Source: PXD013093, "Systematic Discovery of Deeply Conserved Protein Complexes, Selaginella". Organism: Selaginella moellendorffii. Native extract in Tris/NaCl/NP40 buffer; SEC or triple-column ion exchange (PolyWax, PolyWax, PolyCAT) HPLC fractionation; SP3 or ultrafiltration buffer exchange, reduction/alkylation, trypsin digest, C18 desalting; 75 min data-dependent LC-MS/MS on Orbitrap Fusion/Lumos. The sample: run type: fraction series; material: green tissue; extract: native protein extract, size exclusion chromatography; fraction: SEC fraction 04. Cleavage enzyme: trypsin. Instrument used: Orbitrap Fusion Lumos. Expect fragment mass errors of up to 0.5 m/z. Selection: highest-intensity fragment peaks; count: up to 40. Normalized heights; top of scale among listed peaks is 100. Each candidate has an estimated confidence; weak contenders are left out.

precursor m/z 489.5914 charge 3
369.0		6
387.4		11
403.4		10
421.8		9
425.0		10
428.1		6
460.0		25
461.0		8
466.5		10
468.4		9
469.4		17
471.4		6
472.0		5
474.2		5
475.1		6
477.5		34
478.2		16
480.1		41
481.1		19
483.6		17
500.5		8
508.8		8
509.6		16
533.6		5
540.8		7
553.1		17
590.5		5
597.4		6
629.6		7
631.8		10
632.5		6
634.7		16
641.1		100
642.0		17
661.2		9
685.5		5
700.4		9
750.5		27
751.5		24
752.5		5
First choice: GESQEHVAELVLR, 99%
Chemical formula: C62H103N19O22
Calculated mass: 1465.7525 Da
Precursor error: -0.1 ppm
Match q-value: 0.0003
Measured neutral mass: 1465.752 Da
Order taken from the database: G1-E2, E5-V7, A8-E9, L12-R13
What each peak is:
y3	387.4
y4	500.5
y6	700.4
y9++	533.6
y10++	597.4
y11++	641.1
b10++	540.8
b11++	590.5